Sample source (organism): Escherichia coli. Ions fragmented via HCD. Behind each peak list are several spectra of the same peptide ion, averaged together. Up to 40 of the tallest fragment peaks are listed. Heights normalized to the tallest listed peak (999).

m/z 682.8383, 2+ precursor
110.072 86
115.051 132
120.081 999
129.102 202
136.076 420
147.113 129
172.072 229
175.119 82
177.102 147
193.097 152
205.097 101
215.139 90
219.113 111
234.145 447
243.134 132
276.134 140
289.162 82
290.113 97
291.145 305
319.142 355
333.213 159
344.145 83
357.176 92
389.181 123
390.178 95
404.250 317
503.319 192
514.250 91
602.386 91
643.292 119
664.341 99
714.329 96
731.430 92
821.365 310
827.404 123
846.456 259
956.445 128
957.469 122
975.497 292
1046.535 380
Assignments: y1 (147.113); y2 (234.145); y3 (333.213); y4 (404.250); y5 (503.319); y6 (602.386); y7 (731.430); y8 (846.456); y9 (975.497); y10 (1046.535); b1 (115.051); b2 (172.072); b3 (319.142); b4 (390.178); y1-H2O (129.102); a3 (291.145); int(GF-CO) (177.102); int(GF) (205.097); int(FA) (219.113); int(GFA) (276.134); int(DEV) (344.145); immonium F (120.081)
Possible peptides:
1) [Carbamyl]-AGFAEDEVVAVSK | 99%
PTMs: carbamylation on the N-terminus
Monoisotopic mass: 1363.6620 Da
Matched intensity: 68%
Residues the ladder does not order: none